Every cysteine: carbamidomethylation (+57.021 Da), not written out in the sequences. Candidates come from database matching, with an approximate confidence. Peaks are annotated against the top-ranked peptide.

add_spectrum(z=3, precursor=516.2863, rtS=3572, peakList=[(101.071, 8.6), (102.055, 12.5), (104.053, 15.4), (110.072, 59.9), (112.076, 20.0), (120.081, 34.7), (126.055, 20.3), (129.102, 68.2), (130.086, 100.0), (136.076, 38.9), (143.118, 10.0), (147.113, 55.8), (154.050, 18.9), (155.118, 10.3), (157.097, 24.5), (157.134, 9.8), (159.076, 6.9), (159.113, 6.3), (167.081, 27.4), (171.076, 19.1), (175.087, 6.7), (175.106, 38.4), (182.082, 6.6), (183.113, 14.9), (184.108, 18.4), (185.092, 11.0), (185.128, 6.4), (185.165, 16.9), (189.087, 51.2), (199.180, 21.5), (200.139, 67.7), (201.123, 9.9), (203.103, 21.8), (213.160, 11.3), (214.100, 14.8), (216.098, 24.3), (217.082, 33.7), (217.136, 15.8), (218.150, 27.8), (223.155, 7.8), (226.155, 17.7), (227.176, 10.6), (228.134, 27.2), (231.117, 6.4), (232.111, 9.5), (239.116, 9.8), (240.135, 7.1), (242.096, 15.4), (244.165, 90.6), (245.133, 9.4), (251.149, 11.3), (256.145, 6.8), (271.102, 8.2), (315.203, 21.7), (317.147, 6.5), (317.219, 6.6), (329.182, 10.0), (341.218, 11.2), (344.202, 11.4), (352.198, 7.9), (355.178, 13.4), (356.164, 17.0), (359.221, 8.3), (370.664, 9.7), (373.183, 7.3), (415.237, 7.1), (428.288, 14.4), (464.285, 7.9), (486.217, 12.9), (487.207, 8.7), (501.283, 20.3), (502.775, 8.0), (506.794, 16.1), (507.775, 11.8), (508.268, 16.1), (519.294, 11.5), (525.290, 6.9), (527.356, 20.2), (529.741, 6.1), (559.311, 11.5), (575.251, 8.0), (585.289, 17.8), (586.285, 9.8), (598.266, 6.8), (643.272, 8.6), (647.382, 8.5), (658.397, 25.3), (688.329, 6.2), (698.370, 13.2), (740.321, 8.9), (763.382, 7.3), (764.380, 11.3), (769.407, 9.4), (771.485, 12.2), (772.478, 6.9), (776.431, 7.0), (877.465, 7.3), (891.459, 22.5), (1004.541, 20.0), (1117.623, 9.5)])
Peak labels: 102.055 Imm-E, 129.102 y1-H2O+, 130.086 y1-NH3+, 147.113 y1+, 159.113 y3++, 175.106 a2+, 185.092 b2-H2O+, 200.139 y2-H2O+, 201.123 y2-NH3+, 203.103 b2+, 218.150 y2+, 317.147 b3+, 317.219 y3+, 329.182 internal TNI, 341.218 internal NIL, 501.283 y4-H2O+, 502.775 y8++, 519.294 y4+, 559.311 y9++, 647.382 y5+, 776.431 y6+, 891.459 y7+, 1004.541 y8+, 1117.623 y9+
Peptide: TTNILLDEKW[Oxidation]VAK (90%)
PTMs: oxidation on W10
Chemical formula: C70H115N17O22
Calculated mass: 1545.8403 Da
Precursor mass error: -2.1 ppm
Explained intensity: 32%
Cleavages seen: 11 of 12
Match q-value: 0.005
Neutral mass: 1545.837 Da
Residues whose order the peaks leave open: none

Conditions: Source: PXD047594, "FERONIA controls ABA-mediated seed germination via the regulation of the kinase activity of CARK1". This sample is of Arabidopsis thaliana origin. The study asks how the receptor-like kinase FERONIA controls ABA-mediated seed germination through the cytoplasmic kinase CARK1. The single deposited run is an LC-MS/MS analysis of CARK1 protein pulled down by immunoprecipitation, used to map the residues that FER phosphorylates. The sample: material: immunoprecipitated protein; extract: immunoprecipitation, tryptic digest. Digestion of the proteins employed trypsin. Instrument: Q Exactive HF, HCD.